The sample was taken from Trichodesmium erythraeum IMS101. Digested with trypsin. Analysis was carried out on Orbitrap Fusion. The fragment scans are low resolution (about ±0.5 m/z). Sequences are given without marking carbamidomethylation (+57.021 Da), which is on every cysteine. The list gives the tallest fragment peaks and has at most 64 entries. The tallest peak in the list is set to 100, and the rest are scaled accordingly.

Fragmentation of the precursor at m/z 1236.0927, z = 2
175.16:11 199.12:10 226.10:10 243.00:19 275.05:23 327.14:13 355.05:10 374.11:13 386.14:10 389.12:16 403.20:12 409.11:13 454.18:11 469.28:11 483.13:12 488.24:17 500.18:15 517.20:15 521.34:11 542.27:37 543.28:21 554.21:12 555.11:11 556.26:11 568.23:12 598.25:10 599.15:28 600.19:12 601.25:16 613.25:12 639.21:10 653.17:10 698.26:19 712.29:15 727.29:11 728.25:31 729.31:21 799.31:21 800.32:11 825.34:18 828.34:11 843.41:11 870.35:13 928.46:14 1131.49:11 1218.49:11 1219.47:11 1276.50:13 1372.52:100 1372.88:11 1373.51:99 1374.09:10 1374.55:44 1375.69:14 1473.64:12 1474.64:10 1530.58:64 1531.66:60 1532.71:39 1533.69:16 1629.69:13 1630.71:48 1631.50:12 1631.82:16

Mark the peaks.
175.16 is y1 +R, 542.27 is y4 +GYF, 728.25 is y6 +GE, 799.31 is y7 +A, 870.35 is y8 +A, 1131.49 is y11 +GFG, 1218.49 is y12 +S, 1372.52 is y14 +PG, 1473.64 is y15 +T, 1530.58 is y16 +G, 1629.69 is y17 +V, 355.05 is b3 +LLQ, 469.28 is b4 +N, 653.17 is y5-H2O, 825.34 is b7-NH3, 199.12 is a2, 327.14 is a3, 601.25 is a5, 800.32 is y7 13C, 1474.64 is y15 13C, 1531.66 is y16 13C

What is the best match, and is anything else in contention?
LLQNCNVVGTPGSGFGAAGEGYFR - near certain

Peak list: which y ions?
y1, y4, y6, y7, y8, y11, y12, y14, y15, y16 and y17.